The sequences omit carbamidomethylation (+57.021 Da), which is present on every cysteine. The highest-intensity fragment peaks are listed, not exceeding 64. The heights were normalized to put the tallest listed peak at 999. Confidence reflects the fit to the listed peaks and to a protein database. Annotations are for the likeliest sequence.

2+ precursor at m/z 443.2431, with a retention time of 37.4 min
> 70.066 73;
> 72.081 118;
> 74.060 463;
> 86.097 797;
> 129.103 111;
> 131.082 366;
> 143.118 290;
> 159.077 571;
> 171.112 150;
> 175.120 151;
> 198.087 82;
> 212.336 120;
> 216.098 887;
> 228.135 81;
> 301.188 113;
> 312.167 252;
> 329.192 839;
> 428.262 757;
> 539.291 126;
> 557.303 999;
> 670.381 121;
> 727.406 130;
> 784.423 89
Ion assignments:
* 70.066 = P immonium
* 72.081 = V immonium
* 74.060 = a_1
* 86.097 = L/I immonium
* 131.082 = a_2
* 143.118 = int. GL-CO
* 159.077 = b_2
* 171.112 = int. GL
* 175.120 = y_1
* 198.087 = b_3-H2O
* 216.098 = b_3
* 228.135 = int. GGL
* 312.167 = y_3-NH3
* 329.192 = y_3
* 428.262 = y_4
* 539.291 = b_6-H2O
* 557.303 = b_6
* 670.381 = y_6
* 727.406 = y_7
* 784.423 = y_8
Potential peptides:
  TGGLEVPGR	99%
Precursor mass error: +0.1 ppm | Bonds covered: 6 of 8 | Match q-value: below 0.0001 | Observed mass: 884.472 Da | Residues whose order the peaks leave open: L4-E5, P7-G8

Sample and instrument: The sample was prepared from Microbacterium sp. The sample: strain: Viu2A. The digestion used trypsin. The data come from Q Exactive HF.